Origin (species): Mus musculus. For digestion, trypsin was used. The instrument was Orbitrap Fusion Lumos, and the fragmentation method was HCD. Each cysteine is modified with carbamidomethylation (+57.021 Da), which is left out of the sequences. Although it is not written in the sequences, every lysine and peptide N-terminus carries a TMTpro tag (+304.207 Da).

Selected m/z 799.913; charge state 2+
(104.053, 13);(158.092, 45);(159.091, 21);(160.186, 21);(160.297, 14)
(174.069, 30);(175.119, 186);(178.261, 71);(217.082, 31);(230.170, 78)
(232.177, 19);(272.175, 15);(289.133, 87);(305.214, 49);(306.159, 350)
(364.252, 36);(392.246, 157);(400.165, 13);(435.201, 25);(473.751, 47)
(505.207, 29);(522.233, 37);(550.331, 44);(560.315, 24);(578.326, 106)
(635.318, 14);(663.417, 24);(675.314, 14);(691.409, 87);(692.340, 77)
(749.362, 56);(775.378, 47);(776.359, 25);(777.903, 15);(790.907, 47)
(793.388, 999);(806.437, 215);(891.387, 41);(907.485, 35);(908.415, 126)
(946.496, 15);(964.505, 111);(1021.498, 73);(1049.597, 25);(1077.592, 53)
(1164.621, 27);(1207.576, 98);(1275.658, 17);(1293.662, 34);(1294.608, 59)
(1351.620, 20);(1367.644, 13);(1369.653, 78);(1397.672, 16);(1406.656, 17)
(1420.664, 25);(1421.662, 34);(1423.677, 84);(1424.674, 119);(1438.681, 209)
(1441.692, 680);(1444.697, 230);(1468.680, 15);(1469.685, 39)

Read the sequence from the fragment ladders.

Taking the precursor at m/z 799.913 with its charge of 2+, we get a neutral mass of 1597.811 Da.

Series: y; read from: C-terminus; start: water plus a proton (19.018):
y1 175.119: +156.101 = R
y2 306.159: +131.040 = M
y3 435.201: +129.042 = E
y4 522.233: +87.032 = S
y5 635.318: +113.085 = L/I
y6 692.340: +57.022 = G
y7 793.388: +101.048 = T
y8 908.415: +115.027 = D
y9 1021.498: +113.083 = L/I
y10 1207.576: +186.078 = W
End of the y ladder to MH+: 391.24 = S with the terminal +304.21

In the b series, reading runs from the N-terminus and begins at a proton (1.007):
b1 392.246: +391.239 = S with the terminal +304.21
b2 578.326: +186.080 = W
b3 691.409: +113.083 = L/I
b4 806.437: +115.028 = D
b5 907.485: +101.048 = T
b6 964.505: +57.020 = G
b7 1077.592: +113.087 = L/I
b8 1164.621: +87.029 = S
b9 1293.662: +129.041 = E
Between the last b ion and the whole peptide (MH+ - H2O): 287.15 = a gap, perhaps M + R, or T + W

Answer: the peptide is SWIDTGLSEMR, with calculated mass 1597.809 Da. The mass differences alone cannot distinguish L from I.

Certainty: 99%
Ions assigned: 175.119: y1; 306.159: y2; 435.201: y3; 522.233: y4; 635.318: y5; 692.340: y6; 793.388: y7; 908.415: y8; 1021.498: y9; 1207.576: y10; 392.246: b1; 578.326: b2; 691.409: b3; 806.437: b4; 907.485: b5; 964.505: b6; 1077.592: b7; 1164.621: b8; 1293.662: b9; 158.092: y1-NH3; 289.133: y2-NH3; 505.207: y4-NH3; 675.314: y6-NH3; 775.378: y7-H2O; 776.359: y7-NH3; 891.387: y8-NH3; 560.315: b2-H2O; 946.496: b6-H2O; 1275.658: b9-H2O; 364.252: a1; 550.331: a2; 663.417: a3; 1049.597: a7; 790.907: parent-H2O^2; 217.082: int DT; 104.053: immonium M; 159.091: immonium W; 305.214: whole tag